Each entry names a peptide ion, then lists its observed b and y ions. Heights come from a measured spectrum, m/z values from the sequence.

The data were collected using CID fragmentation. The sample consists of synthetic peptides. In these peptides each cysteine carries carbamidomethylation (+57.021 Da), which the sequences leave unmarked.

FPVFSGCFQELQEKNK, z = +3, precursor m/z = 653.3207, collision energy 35
245.1284; 6 <b2>,
261.1557; 2 <y2>,
344.1969; 5 <b3>,
380.2216; 1 <y6^2>,
389.2507; 3 <y3>,
491.2653; 3 <b4>,
518.2933; 3 <y4>,
578.2973; 2 <b5>,
635.3188; 5 <b6>,
646.3519; 2 <y5>,
690.8325; 13 <y11^2>,
734.3484; 40 <y12^2>,
759.4359; 3 <y6>,
795.3494; 3 <b7>,
807.8827; 100 <y13^2>,
849.4033; 4 <b14^2>,
857.4169; 92 <y14^2>,
888.4785; 4 <y7>,
905.9432; 19 <y15^2>,
942.4178; 2 <b8>,
1070.4764; 1 <b9>,
1199.5190; 3 <b10>

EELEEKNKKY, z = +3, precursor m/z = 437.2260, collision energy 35
340.7081; 50 <y5^2>,
405.2294; 75 <y6^2>,
469.7507; 50 <y7^2>,
526.2928; 100 <y8^2>,
564.7984; 100 <b9^2>

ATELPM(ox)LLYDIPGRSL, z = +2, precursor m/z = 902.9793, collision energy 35
302.1347; 1 <b3>,
415.2187; 3 <b4>,
432.2565; 2 <y4>,
512.2715; 2 <b5>,
529.3093; 100 <y5>,
642.3933; 19 <y6>,
659.3069; 1 <b6>,
695.8736; 38 <y12^2>,
752.4156; 13 <y13^2>,
757.4203; 18 <y7>,
772.3909; 5 <b7>,
793.9160; 10 <b14^2>,
816.9369; 2 <y14^2>,
837.4320; 8 <b15^2>,
867.4608; 8 <y15^2>,
885.4750; 11 <b8>,
920.4836; 28 <y8>,
1033.5676; 10 <y9>,
1048.5383; 9 <b9>,
1146.6517; 5 <y10>,
1163.5653; 12 <b10>,
1276.6494; 52 <b11>,
1373.7021; 2 <b12>,
1390.7399; 29 <y12>,
1503.8240; 2 <y13>

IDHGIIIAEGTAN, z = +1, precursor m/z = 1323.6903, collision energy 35
423.1987; 4 <b4>,
491.2096; 2 <y5>,
536.2827; 21 <b5>,
562.2467; 1 <y6>,
649.3668; 45 <b6>,
675.3308; 5 <y7>,
762.4509; 64 <b7>,
788.4149; 5 <y8>,
833.4880; 53 <b8>,
958.5204; 2 <y10>,
962.5306; 100 <b9>,
1019.5520; 33 <b10>,
1095.5793; 29 <y11>,
1120.5997; 53 <b11>,
1191.6368; 91 <b12>,
1210.6062; 2 <y12>

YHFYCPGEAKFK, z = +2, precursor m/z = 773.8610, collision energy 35
294.1812; 7 <y2>,
301.1295; 60 <b2>,
422.2762; 2 <y3>,
448.1979; 47 <b3>,
493.3133; 11 <y4>,
611.2612; 12 <b4>,
622.3559; 2 <y5>,
623.7999; 9 <y10^2>,
627.2740; 3 <b10^2>,
679.3774; 4 <y6>,
692.3293; 28 <y11^2>,
700.8082; 12 <b11^2>,
776.4301; 2 <y7>,
925.3661; 1 <b7>,
936.4608; 33 <y8>,
1054.4087; 13 <b8>,
1099.5240; 58 <y9>,
1125.4458; 9 <b9>,
1246.5925; 100 <y10>,
1253.5408; 11 <b10>,
1383.6514; 1 <y11>,
1400.6093; 1 <b11>

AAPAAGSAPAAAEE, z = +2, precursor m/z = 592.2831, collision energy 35
240.1343; 25 <b3>,
277.1030; 27 <y2>,
311.1714; 47 <b4>,
348.1401; 43 <y3>,
382.2085; 43 <b5>,
419.1772; 28 <y4>,
439.2299; 17 <b6>,
490.2144; 8 <y5>,
526.2620; 82 <b7>,
587.2672; 2 <y6>,
597.2991; 44 <b8>,
658.3043; 89 <y7>,
694.3519; 6 <b9>,
745.3363; 16 <y8>,
765.3890; 27 <b10>,
802.3577; 60 <y9>,
836.4261; 100 <b11>,
873.3948; 46 <y10>,
907.4632; 83 <b12>,
1036.5059; 63 <b13>,
1041.4847; 2 <y12>

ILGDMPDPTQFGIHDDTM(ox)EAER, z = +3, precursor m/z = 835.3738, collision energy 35
399.2238; 3 <b4>,
530.2643; 8 <b5>,
560.2222; 2 <y9^2>,
645.2750; 1 <y11^2>,
718.8091; 1 <y12^2>,
742.3440; 2 <b7>,
752.3243; 1 <y6>,
881.8887; 18 <y15^2>,
939.4022; 3 <y16^2>,
982.3782; 1 <y8>,
987.9285; 100 <y17^2>,
1053.4487; 17 <y18^2>,
1110.9623; 2 <y19^2>,
1139.4730; 53 <y20^2>,
1196.0150; 2 <y21^2>

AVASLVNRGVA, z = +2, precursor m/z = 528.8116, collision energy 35
171.1128; 2 <b2>,
242.1499; 2 <b3>,
246.1448; 1 <y3>,
329.1819; 5 <b4>,
402.2459; 1 <y4>,
406.2429; 2 <b8^2>,
434.7536; 22 <b9^2>,
442.2660; 8 <b5>,
443.7589; 8 <y9^2>,
484.2878; 100 <b10^2>,
493.2931; 4 <y10^2>,
516.2889; 12 <y5>,
541.3344; 5 <b6>,
615.3573; 20 <y6>,
655.3774; 4 <b7>,
728.4413; 8 <y7>,
811.4785; 6 <b8>,
815.4734; 5 <y8>,
868.4999; 18 <b9>,
886.5105; 5 <y9>

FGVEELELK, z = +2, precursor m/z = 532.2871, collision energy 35
205.0972; 26 <b2>,
260.1969; 19 <y2>,
304.1656; 16 <b3>,
389.2395; 10 <y3>,
430.2422; 21 <y7^2>,
433.2082; 11 <b4>,
502.3235; 17 <y4>,
562.2507; 5 <b5>,
631.3661; 37 <y5>,
675.3348; 7 <b6>,
760.4087; 100 <y6>,
804.3774; 17 <b7>,
859.4771; 42 <y7>,
916.4986; 31 <y8>,
917.4615; 22 <b8>